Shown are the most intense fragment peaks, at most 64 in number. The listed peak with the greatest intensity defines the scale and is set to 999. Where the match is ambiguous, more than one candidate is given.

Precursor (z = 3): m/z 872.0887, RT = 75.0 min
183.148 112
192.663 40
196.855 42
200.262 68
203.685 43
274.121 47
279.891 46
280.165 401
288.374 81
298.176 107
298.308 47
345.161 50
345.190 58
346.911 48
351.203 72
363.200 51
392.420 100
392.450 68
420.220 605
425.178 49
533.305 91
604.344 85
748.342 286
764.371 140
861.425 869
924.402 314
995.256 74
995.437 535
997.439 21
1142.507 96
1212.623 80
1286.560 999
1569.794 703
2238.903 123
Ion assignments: 363.20 (y3 +STR), 420.22 (y4 +G), 533.31 (y5 +I), 604.34 (y6 +A), 764.37 (y7 +C[Carbamidomethyl]), 924.40 (y8 +C[Carbamidomethyl]), 995.44 (y9 +A), 1142.51 (y10 +F), 1286.56 (y12 +GS), 748.34 (b6), 861.43 (b7 +L), 345.19 (y3-H2O), 280.17 (int. PLS-H2O), 298.18 (int. PLS), 345.16 (int. C[Carbamidomethyl]AI), 425.18 (int. FNY)
Proposed sequence: HSVFNYLPLSAVGSFAC[Carbamidomethyl]C[Carbamidomethyl]AIGSTR
Probability: 90%
Alternatives: nothing close
PTMs: carbamidomethylation on C17 and carbamidomethylation on C18
Calculated mass: 2613.2468 Da
Error: -1.0 ppm
Bonds covered: 11 of 23
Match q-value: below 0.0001
From protein: Glycogen debranching enzyme (A0A3Q0KC14)
Precursor neutral mass: 2613.244 Da
Stretches of unproven order: H1-Y6, P8-V12, G13-S14, S22-R24

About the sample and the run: Organism(s): Schistosoma mansoni. The digest was prepared with trypsin.